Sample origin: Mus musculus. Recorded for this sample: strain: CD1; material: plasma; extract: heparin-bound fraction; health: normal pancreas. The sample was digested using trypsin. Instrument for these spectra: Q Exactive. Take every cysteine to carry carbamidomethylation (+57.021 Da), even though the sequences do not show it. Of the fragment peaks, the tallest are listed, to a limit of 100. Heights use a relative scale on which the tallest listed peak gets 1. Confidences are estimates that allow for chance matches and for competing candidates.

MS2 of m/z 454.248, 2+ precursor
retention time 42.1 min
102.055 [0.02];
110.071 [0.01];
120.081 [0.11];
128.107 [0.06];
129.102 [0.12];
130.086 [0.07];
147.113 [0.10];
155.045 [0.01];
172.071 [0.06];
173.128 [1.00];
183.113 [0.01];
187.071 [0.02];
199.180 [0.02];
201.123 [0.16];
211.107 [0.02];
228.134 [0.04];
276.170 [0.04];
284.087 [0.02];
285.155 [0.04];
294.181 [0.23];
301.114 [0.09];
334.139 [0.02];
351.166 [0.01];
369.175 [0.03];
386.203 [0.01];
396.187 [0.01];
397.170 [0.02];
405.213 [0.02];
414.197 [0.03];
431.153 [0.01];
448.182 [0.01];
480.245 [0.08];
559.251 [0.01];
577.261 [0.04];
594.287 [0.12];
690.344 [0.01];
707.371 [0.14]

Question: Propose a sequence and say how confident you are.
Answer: SLLNGEFK
Assignment confidence: firm

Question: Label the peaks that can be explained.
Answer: y1 +K 147.113, y2 +F 294.181, y4 +GE 480.245, y5 +N 594.287, y6 +L 707.371, b2 +SL 201.123, y1-18 129.102, y1-17 130.086, y2-18 276.170, y3-18 405.213, y5-17 577.261, y6-17 690.344, b2-18 183.113, a2 173.128, NG internal 172.071, GE internal 187.071, LN internal 228.134, LNG internal 285.155, NGE internal 301.114, GEF internal 334.139, LNGE internal 414.197, NGEF internal 448.182, E immonium 102.055, F immonium 120.081

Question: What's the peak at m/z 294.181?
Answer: Assignment for m/z 294.181: y2, i.e. the last 2 residues (FK), charge 1+.

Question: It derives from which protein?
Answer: Inter-alpha-trypsin inhibitor heavy chain H1 (Itih1, Q61702), residues 247 to 254.